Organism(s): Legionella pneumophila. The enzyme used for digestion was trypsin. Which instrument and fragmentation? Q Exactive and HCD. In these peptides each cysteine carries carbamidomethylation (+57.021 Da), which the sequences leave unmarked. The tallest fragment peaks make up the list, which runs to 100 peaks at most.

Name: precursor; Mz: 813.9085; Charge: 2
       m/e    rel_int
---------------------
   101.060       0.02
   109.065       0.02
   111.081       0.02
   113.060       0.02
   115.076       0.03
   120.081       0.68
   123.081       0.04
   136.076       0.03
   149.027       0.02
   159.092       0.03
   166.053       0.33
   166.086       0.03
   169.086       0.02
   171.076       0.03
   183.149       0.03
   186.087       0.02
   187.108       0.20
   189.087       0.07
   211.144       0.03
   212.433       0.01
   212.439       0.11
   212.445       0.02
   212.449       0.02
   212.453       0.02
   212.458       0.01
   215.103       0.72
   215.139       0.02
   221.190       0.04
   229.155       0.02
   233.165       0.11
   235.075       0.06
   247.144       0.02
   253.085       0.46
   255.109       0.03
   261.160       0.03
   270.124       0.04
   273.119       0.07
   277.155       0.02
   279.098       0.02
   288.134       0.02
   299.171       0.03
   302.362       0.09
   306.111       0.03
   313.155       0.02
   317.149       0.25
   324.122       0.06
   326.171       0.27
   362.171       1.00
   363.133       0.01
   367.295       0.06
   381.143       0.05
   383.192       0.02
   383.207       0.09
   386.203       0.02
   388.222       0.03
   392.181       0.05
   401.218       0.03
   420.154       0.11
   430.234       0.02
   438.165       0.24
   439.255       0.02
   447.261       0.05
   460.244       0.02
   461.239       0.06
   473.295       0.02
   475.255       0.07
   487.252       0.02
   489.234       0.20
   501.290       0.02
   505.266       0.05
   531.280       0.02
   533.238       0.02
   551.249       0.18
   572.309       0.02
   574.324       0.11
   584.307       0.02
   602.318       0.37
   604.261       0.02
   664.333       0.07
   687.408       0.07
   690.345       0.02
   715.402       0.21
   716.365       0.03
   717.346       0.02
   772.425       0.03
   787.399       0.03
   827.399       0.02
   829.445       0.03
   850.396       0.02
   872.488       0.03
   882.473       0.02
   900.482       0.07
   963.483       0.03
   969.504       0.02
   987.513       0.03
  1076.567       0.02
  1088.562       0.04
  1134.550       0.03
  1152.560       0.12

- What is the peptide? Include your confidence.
  DVFIPLDYLIGGASM(+15.99)
Chance of being right: 99%

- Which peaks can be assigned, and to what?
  {"166.053": "y1", "253.085": "y2", "324.122": "y3", "381.143": "y4", "438.165": "y5", "551.249": "y6", "664.333": "y7", "827.399": "y8", "1152.560": "y11", "215.103": "b2", "362.171": "b3", "475.255": "b4", "572.309": "b5", "963.483": "b8", "1076.567": "b9", "189.087": "y2-CH4SO", "235.075": "y2-H2O", "306.111": "y3-H2O", "363.133": "y4-H2O", "420.154": "y5-H2O", "487.252": "y6-CH4SO", "533.238": "y6-H2O", "1088.562": "y11-CH4SO", "1134.550": "y11-H2O", "187.108": "a2", "447.261": "a4", "183.149": "internal IP-CO", "186.087": "internal GGA", "211.144": "internal IP", "233.165": "internal FI-CO", "247.144": "internal VF", "261.160": "internal FI", "273.119": "internal GGAS", "277.155": "internal YL", "279.098": "internal DY", "299.171": "internal IGGA", "326.171": "internal PLD", "392.181": "internal LDY", "439.255": "internal IPLD", "489.234": "internal PLDY", "505.266": "internal LDYL", "602.318": "internal PLDYL", "715.402": "internal PLDYLI", "120.081": "imm. F", "136.076": "imm. Y"}

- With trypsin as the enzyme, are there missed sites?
  It has none.

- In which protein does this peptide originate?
  Acyl-coenzyme A dehydrogenase (yafH, A0A378K5Q8), residues 348 to 362 (other genes whose proteins hold it: 5).

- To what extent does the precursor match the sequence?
  Theory gives m/z 813.9078; the error is then +0.8 ppm.